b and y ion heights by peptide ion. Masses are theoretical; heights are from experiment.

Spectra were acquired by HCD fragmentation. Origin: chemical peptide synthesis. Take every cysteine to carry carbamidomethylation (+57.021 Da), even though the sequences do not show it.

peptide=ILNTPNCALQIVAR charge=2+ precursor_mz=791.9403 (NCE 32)
#1 175.12[7.2] = y1
#2 227.18[28.4] = b2
#3 246.16[10.9] = y2
#4 341.22[17.9] = b3
#5 345.22[13.4] = y3
#6 442.27[7.1] = b4
#7 458.31[9.7] = y4
#8 465.76[0.5] = y8++
#9 522.78[1.2] = y9++
#10 571.31[42.0] = y10++
#11 586.37[13.9] = y5
#12 621.83[9.8] = y11++
#13 653.36[0.4] = b6
#14 678.86[0.3] = y12++
#15 699.45[13.1] = y6
#16 735.40[0.4] = y13++
#17 770.49[12.9] = y7
#18 884.43[0.3] = b8
#19 930.52[14.7] = y8
#20 997.51[0.4] = b9
#21 1125.57[1.9] = b10
#22 1141.61[100.0] = y10
#23 1242.66[12.0] = y11
#24 1356.71[13.9] = y12
#25 1469.79[0.8] = y13

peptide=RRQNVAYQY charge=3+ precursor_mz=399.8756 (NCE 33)
#1 157.11[8.1] = b2++
#2 182.08[69.8] = y1
#3 278.16[21.6] = b4++
#4 327.69[25.7] = b5++
#5 363.21[100.0] = b6++
#6 444.74[47.6] = b7++
#7 508.77[17.1] = b8++
#8 725.42[12.0] = b6

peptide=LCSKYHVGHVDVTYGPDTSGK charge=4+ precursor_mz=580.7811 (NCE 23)
#1 147.11[1.6] = y1
#2 204.13[1.6] = y2
#3 274.12[7.4] = b2
#4 291.17[2.7] = y3
#5 302.65[49.4] = y6++
#6 331.16[49.4] = y7++
#7 361.15[0.8] = b3
#8 392.21[10.4] = y4
#9 395.19[2.2] = b6++
#10 412.69[33.3] = y8++
#11 432.88[26.9] = b11+++
#12 444.72[0.9] = b7++
#13 463.22[8.7] = y9++
#14 465.90[26.8] = b12+++
#15 499.58[54.6] = b13+++
#16 507.24[12.5] = y5
#17 512.75[2.0] = y10++
#18 541.76[5.3] = b9++
#19 553.94[7.4] = b14+++
#20 556.94[1.1] = y16+++
#21 570.26[2.2] = y11++
#22 572.94[36.5] = b15+++
#23 591.30[5.5] = b10++
#24 604.29[71.5] = y6
#25 605.29[18.1] = b16+++
#26 643.64[1.5] = b17+++
#27 648.81[33.2] = b11++
#28 653.99[1.2] = y18+++
#29 661.32[94.6] = y7
#30 677.32[3.3] = b18+++
#31 683.00[13.2] = y19+++
#32 698.35[44.9] = b12++
#33 736.34[10.2] = y20+++
#34 748.87[100.0] = b13++
#35 766.37[2.3] = y15++
#36 789.37[1.2] = b6
#37 824.38[51.0] = y8
#38 830.40[25.0] = b14++
#39 858.91[23.7] = b15++
#40 888.44[1.3] = b7
#41 925.43[11.2] = y9
#42 1024.49[2.0] = y10
#43 1139.52[0.8] = y11

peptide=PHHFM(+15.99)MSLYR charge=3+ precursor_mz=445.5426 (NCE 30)
#1 175.12[69.7] = y1
#2 235.12[54.7] = b2
#3 333.64[43.1] = b5++
#4 338.18[41.6] = y2
#5 372.18[44.8] = b3
#6 451.27[52.1] = y3
#7 519.25[26.6] = b4
#8 538.30[100.0] = y4
#9 550.75[16.0] = y8++
#10 619.28[34.1] = y9++
#11 669.34[62.2] = y5
#12 816.37[15.8] = y6

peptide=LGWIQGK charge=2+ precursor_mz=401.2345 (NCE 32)
#1 147.11[6.5] = y1
#2 171.11[24.3] = b2
#3 204.13[36.5] = y2
#4 332.19[65.5] = y3
#5 357.19[28.0] = b3
#6 445.28[59.6] = y4
#7 470.28[0.9] = b4
#8 631.36[33.4] = y5
#9 688.38[100.0] = y6

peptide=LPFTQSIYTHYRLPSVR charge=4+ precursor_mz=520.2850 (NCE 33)
#1 175.12[10.6] = y1
#2 211.14[8.4] = b2
#3 274.19[0.7] = y2
#4 343.20[7.2] = y8+++
#5 364.23[0.9] = y6++
#6 376.88[2.8] = y9+++
#7 431.24[8.2] = y10+++
#8 445.76[11.7] = y7++
#9 458.27[5.5] = y4
#10 459.26[2.5] = b4
#11 514.29[28.3] = y8++
#12 540.63[1.9] = y13+++
#13 564.82[46.4] = y9++
#14 571.36[2.4] = y5
#15 574.31[5.0] = y14+++
#16 587.32[3.5] = b5
#17 623.33[4.3] = y15+++
#18 646.35[100.0] = y10++
#19 655.68[5.7] = y16+++
#20 674.35[8.6] = b6
#21 702.89[19.7] = y11++
#22 746.41[65.1] = y12++
#23 810.44[26.5] = y13++
#24 810.93[23.7] = b13++
#25 860.96[33.1] = y14++
#26 934.49[10.6] = y15++